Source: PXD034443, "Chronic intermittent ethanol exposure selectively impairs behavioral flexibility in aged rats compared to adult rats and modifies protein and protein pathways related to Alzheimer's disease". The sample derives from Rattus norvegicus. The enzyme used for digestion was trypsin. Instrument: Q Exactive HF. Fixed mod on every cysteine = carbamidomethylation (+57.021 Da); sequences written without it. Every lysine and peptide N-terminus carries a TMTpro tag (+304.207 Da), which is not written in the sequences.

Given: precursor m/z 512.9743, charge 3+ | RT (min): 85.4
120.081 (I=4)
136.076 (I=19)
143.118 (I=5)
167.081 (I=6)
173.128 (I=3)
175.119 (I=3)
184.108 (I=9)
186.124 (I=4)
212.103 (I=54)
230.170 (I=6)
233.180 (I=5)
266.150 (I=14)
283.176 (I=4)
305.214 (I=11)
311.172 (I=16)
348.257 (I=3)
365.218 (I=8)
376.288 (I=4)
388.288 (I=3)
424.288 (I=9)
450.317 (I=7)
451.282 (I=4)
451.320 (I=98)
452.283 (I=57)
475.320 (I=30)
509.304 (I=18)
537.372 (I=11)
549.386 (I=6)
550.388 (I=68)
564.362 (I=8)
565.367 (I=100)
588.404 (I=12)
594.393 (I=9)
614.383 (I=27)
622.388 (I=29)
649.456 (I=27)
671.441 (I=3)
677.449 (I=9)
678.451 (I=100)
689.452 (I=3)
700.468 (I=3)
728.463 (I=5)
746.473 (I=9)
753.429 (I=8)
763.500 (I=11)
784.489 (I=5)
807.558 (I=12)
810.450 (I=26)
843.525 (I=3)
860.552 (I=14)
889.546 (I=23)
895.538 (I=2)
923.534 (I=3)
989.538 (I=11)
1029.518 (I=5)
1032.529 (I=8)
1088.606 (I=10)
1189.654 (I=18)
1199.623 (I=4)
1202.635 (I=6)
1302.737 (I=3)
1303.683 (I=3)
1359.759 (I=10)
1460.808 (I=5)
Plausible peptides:
  FGIMGLYK [0.99]
Modified residues: only the fixed ones
Mass error: -1.3 ppm
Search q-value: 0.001
Residues whose order the peaks leave open: none
Explained peaks: 451.320 is y1, 452.283 is b1, 622.388 is b3, 614.383 is y2, 810.450 is b5, 136.076 is Imm-Y, 509.304 is b2, 305.214 is cleaved tag, 594.393 is a3, 424.288 is a1, 753.429 is b4, 784.489 is y4, 120.081 is Imm-F, 923.534 is b6, 895.538 is a6